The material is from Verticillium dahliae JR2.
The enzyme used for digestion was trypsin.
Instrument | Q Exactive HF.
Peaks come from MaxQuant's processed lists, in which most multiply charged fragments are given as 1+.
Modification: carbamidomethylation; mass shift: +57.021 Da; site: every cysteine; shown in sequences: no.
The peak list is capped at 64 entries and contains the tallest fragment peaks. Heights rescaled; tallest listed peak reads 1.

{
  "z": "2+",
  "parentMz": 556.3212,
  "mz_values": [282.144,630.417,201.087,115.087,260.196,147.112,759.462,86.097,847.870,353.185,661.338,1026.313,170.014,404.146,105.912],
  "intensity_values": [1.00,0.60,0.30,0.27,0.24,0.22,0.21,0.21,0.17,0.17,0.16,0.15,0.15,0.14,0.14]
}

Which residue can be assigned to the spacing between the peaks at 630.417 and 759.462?
It works out to 129.045, which fits glutamate (E) (residue mass 129.043).

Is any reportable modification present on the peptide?
Yes (cyclisation to pyroglutamate on the N-terminus).

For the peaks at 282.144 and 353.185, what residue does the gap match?
Observed difference: 71.041. Matching residue: alanine (A). Residue mass: 71.037.

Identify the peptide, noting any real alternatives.
(-17.03)-QVAAEGTVLLK (prob. 0.99)

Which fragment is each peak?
[(147.112, "y1"), (260.196, "y2"), (630.417, "y6"), (759.462, "y7"), (282.144, "b3"), (353.185, "b4"), (201.087, "int(AE)"), (86.097, "imm. L/I")]

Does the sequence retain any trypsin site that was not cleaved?
Count: 0.

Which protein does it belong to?
beta-glucosidase (BJF96_g5342, A0A2J8EEB1), residues 478 to 488 (other genes whose proteins hold it: 1).